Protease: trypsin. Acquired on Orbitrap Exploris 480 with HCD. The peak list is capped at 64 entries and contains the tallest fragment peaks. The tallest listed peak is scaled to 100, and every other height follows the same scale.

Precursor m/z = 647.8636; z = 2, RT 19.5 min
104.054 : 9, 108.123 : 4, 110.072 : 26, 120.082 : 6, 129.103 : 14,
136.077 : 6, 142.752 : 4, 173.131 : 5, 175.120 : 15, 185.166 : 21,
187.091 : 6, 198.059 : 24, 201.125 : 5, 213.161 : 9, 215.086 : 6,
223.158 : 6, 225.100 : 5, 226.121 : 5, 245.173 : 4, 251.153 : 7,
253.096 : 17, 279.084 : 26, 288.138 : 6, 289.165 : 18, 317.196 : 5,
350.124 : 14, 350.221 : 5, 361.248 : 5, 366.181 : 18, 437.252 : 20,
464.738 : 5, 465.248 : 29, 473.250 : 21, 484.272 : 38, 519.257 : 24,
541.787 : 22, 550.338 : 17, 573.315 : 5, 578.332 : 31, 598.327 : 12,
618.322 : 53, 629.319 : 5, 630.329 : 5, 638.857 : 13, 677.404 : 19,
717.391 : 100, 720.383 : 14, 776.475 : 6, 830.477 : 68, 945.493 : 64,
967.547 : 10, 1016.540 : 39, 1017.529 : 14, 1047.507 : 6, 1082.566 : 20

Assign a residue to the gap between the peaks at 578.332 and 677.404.
The gap amounts to 99.072; the matching residue is valine (V) at residue mass 99.068.

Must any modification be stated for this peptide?
Modifications to report: none.

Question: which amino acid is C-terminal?
R, that is, arginine.

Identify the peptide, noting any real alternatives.
VLDHLVVTENR
Conf.: firm, 99%

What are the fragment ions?
immonium H at 110.07 | int(VT-CO) at 173.13 | y1 at 175.12 | a2 at 185.17 | int(VT) at 201.13 | b2 at 213.16 | int(HL-CO) at 223.16 | int(DH-CO) at 225.10 | int(HL) at 251.15 | int(DH) at 253.10 | y2 at 289.17 | int(HLV) at 350.22 | int(LDH) at 366.18 | a4 at 437.25 | b4 at 465.25 | y8 2+ at 484.27 | y4 at 519.26 | y9 2+ at 541.79 | a5 at 550.34 | b5 at 578.33 | y10 2+ at 598.33 | y5 at 618.32 | parent-H2O 2+ at 638.86 | b6 at 677.40 | y6 at 717.39 | b7 at 776.48 | y7 at 830.48 | y8 at 967.55 | y9 at 1082.57
Apparently also in the isolation window: M[Oxidation]MAPQFQQAAR/2 at m/z 647.81, with b2 at 279.08 | y3 at 317.20 | b3 at 350.12 | y5 at 573.32 | y6 at 720.38 | y8 at 945.49 | y9 at 1016.54